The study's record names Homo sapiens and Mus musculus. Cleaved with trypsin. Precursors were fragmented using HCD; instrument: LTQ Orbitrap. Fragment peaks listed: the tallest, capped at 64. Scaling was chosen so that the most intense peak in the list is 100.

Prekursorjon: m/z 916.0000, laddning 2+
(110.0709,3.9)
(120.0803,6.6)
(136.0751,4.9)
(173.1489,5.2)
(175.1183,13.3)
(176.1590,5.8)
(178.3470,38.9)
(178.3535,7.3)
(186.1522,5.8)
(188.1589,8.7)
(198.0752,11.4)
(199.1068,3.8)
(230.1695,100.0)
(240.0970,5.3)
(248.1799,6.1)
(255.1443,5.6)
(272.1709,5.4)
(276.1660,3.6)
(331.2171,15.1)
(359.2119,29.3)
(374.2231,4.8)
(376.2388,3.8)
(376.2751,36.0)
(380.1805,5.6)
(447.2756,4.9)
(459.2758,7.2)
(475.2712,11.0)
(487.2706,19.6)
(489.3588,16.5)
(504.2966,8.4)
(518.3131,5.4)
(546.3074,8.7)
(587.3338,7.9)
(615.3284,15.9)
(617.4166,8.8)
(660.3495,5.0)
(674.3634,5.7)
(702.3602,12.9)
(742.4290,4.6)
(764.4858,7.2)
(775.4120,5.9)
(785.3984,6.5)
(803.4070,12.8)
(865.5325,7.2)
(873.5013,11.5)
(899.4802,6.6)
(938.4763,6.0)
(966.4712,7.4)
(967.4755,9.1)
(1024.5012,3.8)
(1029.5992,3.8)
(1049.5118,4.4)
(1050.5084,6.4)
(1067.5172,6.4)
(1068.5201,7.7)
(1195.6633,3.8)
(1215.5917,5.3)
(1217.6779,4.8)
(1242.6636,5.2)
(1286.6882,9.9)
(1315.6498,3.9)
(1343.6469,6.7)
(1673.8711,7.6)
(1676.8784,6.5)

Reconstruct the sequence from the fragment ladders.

The precursor, m/z 916.0000 with charge state 2+, has neutral mass 1829.985 Da.

We read the y series from the C-terminus, starting from water plus a proton (19.018):
y1 376.2751: +357.2573 = K(+229.16)
y2 489.3588: +113.0837 = L/I
y3 617.4166: +128.0578 = Q
y4 764.4858: +147.0692 = F
y5 865.5325: +101.0467 = T
From the final y ion to the whole peptide (MH+): 965.46 = a gap (residues unknown)

b series (read from the N-terminus; start 1.007, a proton):
b1 359.2119: +358.2046 = E with the terminal +229.16
b2 487.2706: +128.0587 = Q
b3 615.3284: +128.0578 = Q
b4 702.3602: +87.0318 = S
b5 803.4070: +101.0468 = T
b6 966.4712: +163.0642 = Y
b7 1067.5172: +101.0460 = T

The peptide matched here is [TMT6plex]-EQQSTYTFQLK[TMT6plex]; its mass is calculated as 1829.993 Da. The masses do not tell L from I, so that choice is not read from the ladders.

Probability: 99%
Peak identities: 376.2751 (y1) | 489.3588 (y2) | 617.4166 (y3) | 764.4858 (y4) | 865.5325 (y5) | 359.2119 (b1) | 487.2706 (b2) | 615.3284 (b3) | 702.3602 (b4) | 803.4070 (b5) | 966.4712 (b6) | 1067.5172 (b7) | 785.3984 (b5-H2O) | 1049.5118 (b7-H2O) | 331.2171 (a1) | 459.2758 (a2) | 587.3338 (a3) | 674.3634 (a4) | 775.4120 (a5) | 938.4763 (a6) | 120.0803 (imm F) | 136.0751 (imm Y) | 230.1695 (whole tag) | 1068.5201 (b7 iso1)